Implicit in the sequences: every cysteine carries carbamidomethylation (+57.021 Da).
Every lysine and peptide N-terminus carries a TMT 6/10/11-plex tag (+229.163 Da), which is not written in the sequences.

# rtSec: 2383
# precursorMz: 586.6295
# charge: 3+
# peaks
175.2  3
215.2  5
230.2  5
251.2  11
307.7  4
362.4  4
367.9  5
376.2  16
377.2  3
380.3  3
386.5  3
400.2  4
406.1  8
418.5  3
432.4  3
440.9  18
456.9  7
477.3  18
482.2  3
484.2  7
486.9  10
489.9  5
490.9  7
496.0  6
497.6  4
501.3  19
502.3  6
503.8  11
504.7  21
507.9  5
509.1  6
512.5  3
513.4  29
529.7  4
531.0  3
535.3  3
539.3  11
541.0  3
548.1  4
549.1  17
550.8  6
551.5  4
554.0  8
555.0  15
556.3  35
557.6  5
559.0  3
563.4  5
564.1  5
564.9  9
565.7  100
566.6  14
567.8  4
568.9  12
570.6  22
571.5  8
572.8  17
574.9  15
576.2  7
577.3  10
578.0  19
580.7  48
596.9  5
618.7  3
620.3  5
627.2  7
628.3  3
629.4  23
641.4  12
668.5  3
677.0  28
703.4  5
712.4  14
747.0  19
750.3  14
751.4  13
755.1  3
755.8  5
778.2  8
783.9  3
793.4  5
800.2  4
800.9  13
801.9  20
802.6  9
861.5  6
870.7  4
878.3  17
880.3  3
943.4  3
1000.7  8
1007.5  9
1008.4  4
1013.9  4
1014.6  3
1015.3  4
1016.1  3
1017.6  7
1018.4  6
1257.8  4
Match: RDIHEQCLAACR [near certain]
Calculated monoisotopic mass: 1756.8664 Da
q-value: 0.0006
Protein's organism: Paratrimastix pyriformis
Measured neutral mass: 1756.867 Da
Cleavage: one end was not made by the enzyme
Annotated peaks:
175.2: y1
406.1: y3
477.3: y4
750.3: y6
878.3: y7
1007.5: y8
572.8: y9^2
629.4: y10^2
501.3: b2
251.2: b2^2
440.9: b5^2
641.4: b8^2
677.0: b9^2
712.4: b10^2
504.7: b6^2 or y8^2
580.7: precursor-18^3
502.3: b2 13C

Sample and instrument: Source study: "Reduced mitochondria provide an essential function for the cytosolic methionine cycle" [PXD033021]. The sample under study is from Paratrimastix pyriformis. The protein sample was treated with trypsin for digestion. Acquisition details: instrument Orbitrap Fusion, fragmentation CID. Fragment masses are of low resolution, good to about 0.5 m/z.